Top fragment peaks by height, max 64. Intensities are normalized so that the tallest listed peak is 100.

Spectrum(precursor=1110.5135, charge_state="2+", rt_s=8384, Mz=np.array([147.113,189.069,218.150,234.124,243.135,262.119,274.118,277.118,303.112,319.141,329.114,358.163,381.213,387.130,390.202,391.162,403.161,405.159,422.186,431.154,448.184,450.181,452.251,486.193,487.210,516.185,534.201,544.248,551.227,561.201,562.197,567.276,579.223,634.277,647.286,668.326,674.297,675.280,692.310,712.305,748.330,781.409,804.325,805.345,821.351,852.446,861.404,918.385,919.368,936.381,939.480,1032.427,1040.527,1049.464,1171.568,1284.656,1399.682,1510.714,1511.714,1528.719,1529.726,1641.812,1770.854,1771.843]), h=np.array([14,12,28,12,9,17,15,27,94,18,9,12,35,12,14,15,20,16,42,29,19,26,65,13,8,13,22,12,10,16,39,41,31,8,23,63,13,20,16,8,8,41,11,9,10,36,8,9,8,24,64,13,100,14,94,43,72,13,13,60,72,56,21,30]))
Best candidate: MGNFELEDLMTSALTDAYAK
Estimated probability: 99%
Modifications: none
Formula: C96H150N22O34S2
Error: -0.1 ppm
Share of listed intensity explained: 83%
Bond coverage: 18 of 19
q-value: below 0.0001
Precursor neutral mass: 2219.012 Da
Ion assignments: 147.113: y1; 189.069: b2; 218.150: y2; 234.124: int NF-CO; 243.135: int EL; 262.119: int NF; 277.118: int FE; 303.112: b3; 319.141: int GNF; 358.163: int LED; 381.213: y3; 390.202: int FEL; 391.162: int NFE; 422.186: a4; 448.184: int GNFE; 450.181: b4; 452.251: y4; 551.227: a5; 562.197: b5-NH3; 567.276: y5; 579.223: b5; 668.326: y6; 674.297: b6-H2O; 675.280: b6-NH3; 692.310: b6; 781.409: y7; 804.325: b7-NH3; 821.351: b7; 852.446: y8; 936.381: b8; 939.480: y9; 1032.427: b9-NH3; 1040.527: y10; 1049.464: b9; 1171.568: y11; 1284.656: y12; 1399.682: y13; 1510.714: y14-H2O; 1511.714: y14-H2O iso1; 1528.719: y14; 1529.726: y14 iso1; 1641.812: y15; 1770.854: y16

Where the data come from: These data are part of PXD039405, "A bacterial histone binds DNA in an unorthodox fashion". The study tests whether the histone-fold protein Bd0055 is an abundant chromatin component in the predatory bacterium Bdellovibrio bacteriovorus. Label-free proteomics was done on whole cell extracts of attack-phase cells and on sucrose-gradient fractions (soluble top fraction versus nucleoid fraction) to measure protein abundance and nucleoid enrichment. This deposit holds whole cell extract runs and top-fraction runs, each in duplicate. Sample conditions: organism: Bdellovibrio bacteriovorus; material: cells; extract: whole cell extract; method: Q Exactive, HCD, 120 min gradient. Protease: trypsin. Fragmentation = HCD.